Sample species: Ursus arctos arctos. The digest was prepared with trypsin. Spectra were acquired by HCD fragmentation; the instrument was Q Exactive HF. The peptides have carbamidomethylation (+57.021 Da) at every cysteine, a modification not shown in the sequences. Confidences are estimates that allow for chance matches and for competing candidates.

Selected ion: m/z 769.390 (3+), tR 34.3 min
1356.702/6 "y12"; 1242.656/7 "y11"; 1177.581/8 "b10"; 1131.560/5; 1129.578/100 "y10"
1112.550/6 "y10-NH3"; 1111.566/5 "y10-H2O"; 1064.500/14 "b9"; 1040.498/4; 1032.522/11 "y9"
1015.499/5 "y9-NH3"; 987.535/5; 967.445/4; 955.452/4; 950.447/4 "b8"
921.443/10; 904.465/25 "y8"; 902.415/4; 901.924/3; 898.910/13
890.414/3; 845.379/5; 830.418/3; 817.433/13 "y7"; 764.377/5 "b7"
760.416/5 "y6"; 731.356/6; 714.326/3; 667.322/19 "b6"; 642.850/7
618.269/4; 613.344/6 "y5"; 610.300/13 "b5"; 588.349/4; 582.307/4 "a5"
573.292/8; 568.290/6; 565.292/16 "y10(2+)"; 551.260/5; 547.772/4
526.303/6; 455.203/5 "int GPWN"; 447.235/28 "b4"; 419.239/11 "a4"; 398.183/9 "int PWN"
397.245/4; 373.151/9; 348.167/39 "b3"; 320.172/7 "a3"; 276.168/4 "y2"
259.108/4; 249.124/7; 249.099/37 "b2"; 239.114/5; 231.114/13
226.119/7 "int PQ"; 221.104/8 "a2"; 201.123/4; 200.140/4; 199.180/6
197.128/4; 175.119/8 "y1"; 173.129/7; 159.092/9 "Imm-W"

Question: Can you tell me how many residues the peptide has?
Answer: Residue count: 20.

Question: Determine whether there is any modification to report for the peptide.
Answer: Yes, specifically cyclisation to pyroglutamate on the N-terminus.

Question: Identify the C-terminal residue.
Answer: That is arginine (R).

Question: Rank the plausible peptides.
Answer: [Gln->pyro-Glu]-QHVVYGPWNLPQSGFSHLTR (99%)

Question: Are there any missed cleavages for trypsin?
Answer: Count: 0.

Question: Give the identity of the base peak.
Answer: The peak at m/z 1129.578 is assigned to y10, which represents the last 10 residues (PQSGFSHLTR), charge 1+.

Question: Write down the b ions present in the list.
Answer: b2, b3, b4, b5, b6, b7, b8, b9 and b10.